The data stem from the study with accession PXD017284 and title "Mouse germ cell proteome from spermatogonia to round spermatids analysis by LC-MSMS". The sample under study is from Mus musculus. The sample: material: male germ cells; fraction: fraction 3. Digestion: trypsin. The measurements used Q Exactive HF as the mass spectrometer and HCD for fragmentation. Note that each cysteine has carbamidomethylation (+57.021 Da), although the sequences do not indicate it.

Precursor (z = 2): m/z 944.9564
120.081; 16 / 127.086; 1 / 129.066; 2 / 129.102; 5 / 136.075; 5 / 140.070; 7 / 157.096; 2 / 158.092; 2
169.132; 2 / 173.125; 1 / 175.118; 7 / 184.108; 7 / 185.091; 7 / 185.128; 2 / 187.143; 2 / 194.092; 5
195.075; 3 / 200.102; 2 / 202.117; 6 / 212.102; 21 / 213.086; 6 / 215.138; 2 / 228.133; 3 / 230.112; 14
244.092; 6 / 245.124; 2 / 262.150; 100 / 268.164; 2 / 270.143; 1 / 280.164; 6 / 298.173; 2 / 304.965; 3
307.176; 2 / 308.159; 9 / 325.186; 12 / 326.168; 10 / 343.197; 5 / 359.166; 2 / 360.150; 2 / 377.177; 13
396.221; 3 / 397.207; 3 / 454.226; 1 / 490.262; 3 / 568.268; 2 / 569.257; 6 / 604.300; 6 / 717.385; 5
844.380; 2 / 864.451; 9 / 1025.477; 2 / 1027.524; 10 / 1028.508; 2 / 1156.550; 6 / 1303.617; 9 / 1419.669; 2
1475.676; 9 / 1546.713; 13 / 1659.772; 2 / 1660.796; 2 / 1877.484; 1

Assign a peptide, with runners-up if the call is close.
QTIAGDFEYFLNLN[Deamidated]SR (99%)

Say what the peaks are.
175.118 (y1); 262.150 (y2); 377.177 (y3); 490.262 (y4); 604.300 (y5); 717.385 (y6); 864.451 (y7); 1027.524 (y8); 1156.550 (y9); 1303.617 (y10); 1475.676 (y12); 1546.713 (y13); 1659.772 (y14); 230.112 (b2); 343.197 (b3); 158.092 (y1-NH3); 245.124 (y2-NH3); 359.166 (y3-H2O); 360.150 (y3-NH3); 212.102 (b2-H2O); 213.086 (b2-NH3); 325.186 (b3-H2O); 326.168 (b3-NH3); 396.221 (b4-H2O); 397.207 (b4-NH3); 454.226 (b5-NH3); 568.268 (b6-H2O); 569.257 (b6-NH3); 844.380 (b8-H2O); 202.117 (a2); 129.066 (AG internal); 185.128 (IA internal); 187.143 (TI-CO internal); 215.138 (TI internal); 228.133 (LN internal); 244.092 (AGD internal); 120.081 (immonium F); 136.075 (immonium Y)

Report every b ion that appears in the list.
b2 and b3.

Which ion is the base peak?
That peak, m/z 262.150, is y2: the last 2 residues (SR), charge 1+.